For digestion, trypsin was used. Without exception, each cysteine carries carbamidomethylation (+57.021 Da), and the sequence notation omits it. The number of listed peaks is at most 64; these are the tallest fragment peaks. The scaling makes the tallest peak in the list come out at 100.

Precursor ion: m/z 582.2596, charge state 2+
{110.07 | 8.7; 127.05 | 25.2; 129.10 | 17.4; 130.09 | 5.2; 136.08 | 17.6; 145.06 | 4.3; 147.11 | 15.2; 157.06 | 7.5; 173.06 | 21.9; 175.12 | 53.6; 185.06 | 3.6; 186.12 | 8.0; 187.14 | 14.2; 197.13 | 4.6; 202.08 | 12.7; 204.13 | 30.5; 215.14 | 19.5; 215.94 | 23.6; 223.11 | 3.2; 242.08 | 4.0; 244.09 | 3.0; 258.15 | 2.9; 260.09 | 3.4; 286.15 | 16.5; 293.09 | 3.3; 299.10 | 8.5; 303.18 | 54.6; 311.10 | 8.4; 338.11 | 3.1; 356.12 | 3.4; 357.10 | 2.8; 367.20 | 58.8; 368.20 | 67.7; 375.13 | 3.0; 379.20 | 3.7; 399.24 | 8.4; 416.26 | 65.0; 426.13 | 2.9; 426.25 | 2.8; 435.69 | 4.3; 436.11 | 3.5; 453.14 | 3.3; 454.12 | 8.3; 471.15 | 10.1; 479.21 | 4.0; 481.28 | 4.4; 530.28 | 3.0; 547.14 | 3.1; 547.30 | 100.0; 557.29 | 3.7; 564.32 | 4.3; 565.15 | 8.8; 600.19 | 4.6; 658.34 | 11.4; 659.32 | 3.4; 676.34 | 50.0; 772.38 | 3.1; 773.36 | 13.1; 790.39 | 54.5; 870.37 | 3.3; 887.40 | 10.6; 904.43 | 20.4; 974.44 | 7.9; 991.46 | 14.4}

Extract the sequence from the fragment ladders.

For precursor m/z 582.2596 and charge 2+: neutral mass 1162.505 Da.

From the C-terminus, the y series, with water plus one proton (19.018) as its origin:
y1 175.12: +156.10 = R
y2 303.18: +128.06 = Q
y3 416.26: +113.08 = L/I
y4 547.30: +131.04 = M
y5 676.34: +129.04 = E
y6 790.39: +114.05 = N
y7 904.43: +114.04 = N
y8 991.46: +87.03 = S
The whole peptide (MH+) lies 172.05 above the last y ion, matching a gap (could be D + G, in either order)

b-ion series, N-terminus onward, starting at 1.007 (a proton):
b2 173.06: +172.05 = a gap (could be D + G, in either order)
b3 260.09: +87.03 = S

Combined: {172.05}SNNEMLQR. These steps give only the mass of each gap. Each L may be isoleucine.

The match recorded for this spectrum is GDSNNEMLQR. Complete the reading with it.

The gap of 172.05 is GD, calculated 172.048.
Calculated mass 1162.504 Da; observed 1162.505 Da.

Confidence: confident
Annotation: 145.06 -> a2+, 173.06 -> b2+, 175.12 -> y1+, 202.08 -> int SN, 242.08 -> b3-H2O+, 244.09 -> int NE, 260.09 -> b3+, 286.15 -> y2-NH3+, 303.18 -> y2+, 356.12 -> b4-H2O+, 357.10 -> b4-NH3+, 375.13 -> int NEM, 399.24 -> y3-NH3+, 416.26 -> y3+, 471.15 -> b5-NH3+, 530.28 -> y4-NH3+, 547.30 -> y4+, 600.19 -> b6-NH3+, 658.34 -> y5-H2O+, 659.32 -> y5-NH3+, 676.34 -> y5+, 772.38 -> y6-H2O+, 773.36 -> y6-NH3+, 790.39 -> y6+, 887.40 -> y7-NH3+, 904.43 -> y7+, 974.44 -> y8-NH3+, 991.46 -> y8+